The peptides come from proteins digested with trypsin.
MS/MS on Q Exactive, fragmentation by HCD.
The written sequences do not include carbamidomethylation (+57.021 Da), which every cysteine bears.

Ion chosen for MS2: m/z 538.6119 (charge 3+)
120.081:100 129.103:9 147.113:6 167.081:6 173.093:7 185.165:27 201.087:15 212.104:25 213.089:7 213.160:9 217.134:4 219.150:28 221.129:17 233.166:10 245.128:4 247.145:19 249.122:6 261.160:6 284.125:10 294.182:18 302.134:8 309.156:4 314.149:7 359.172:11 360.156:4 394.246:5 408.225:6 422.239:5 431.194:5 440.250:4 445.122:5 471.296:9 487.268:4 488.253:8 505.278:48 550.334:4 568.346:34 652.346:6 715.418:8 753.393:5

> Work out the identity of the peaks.
120.081 is imm(F), 129.103 is y1-H2O, 147.113 is y1, 173.093 is internal AE-CO, 185.165 is a2, 201.087 is internal AE, 212.104 is internal PN, 213.160 is b2, 217.134 is internal FP-CO, 221.129 is internal TF-CO, 245.128 is internal FP, 249.122 is internal TF, 284.125 is internal AET-H2O, 294.182 is y2, 302.134 is internal AET, 359.172 is internal FPN, 408.225 is y3, 487.268 is y4-H2O, 488.253 is y4-NH3, 505.278 is y4, 652.346 is y5, 753.393 is y6

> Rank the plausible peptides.
IVAETFAETFPNFK
Conf.: 99%

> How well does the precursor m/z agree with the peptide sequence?
m/z calculated: 538.6118. Resulting error: +0.1 ppm.

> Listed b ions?
b2.

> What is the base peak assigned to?
You are looking at imm(F) at m/z 120.081, which corresponds to the immonium ion of phenylalanine.

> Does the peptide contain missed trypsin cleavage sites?
No.